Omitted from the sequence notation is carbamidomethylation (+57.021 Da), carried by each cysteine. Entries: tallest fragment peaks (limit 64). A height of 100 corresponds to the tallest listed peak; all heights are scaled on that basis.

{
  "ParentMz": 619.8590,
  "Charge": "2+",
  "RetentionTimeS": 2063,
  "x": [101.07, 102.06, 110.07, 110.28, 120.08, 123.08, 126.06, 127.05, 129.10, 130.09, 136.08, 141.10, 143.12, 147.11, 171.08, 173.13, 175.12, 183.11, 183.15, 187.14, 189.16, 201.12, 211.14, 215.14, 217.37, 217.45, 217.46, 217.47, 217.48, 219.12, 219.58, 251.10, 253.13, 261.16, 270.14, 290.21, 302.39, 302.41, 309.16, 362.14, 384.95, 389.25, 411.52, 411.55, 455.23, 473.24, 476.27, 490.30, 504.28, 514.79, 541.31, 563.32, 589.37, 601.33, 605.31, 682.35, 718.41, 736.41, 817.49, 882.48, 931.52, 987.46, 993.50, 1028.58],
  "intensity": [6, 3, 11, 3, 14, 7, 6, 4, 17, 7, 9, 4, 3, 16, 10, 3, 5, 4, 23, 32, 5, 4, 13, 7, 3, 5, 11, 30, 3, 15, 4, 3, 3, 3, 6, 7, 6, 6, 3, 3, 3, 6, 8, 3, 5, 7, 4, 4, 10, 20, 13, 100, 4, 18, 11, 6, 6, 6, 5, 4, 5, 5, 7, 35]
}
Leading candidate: IPPNVEK[GG]SIK (firm)
Modified residues: a diglycine remnant of ubiquitin on K7
Elemental formula: C55H95N15O17
Calculated monoisotopic mass: 1237.7030 Da
Precursor error: +0.3 ppm
Bonds covered: 7 of 9
Order not fixed by the main ion series: K7-I9
Identified fragments: imm E (102.06), y1-H2O (129.10), y1-NH3 (130.09), y1 (147.11), a2 (183.15), b2 (211.14), internal PPN (309.16), b5-NH3 (504.28), y8++ (514.79), y9++ (563.32), y4 (589.37), internal PNVEK[GG] (682.35), y5 (718.41), y6 (817.49), y7 (931.52), y8 (1028.58)

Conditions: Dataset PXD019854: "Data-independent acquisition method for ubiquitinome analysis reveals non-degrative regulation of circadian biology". Sample source (organism): Homo sapiens. Sample details: strain: U2OS; material: cells; treatment: MG132 (proteasome inhibitor); dose: 10 µM; time: 4 h; medium: DMEM with 10% fetal bovine serum; extract: diGly (K-ε-GG) antibody enrichment; fraction: pool P1. The proteins underwent trypsin digestion. The peptide ions were fragmented by HCD; the mass spectrometer was Q Exactive.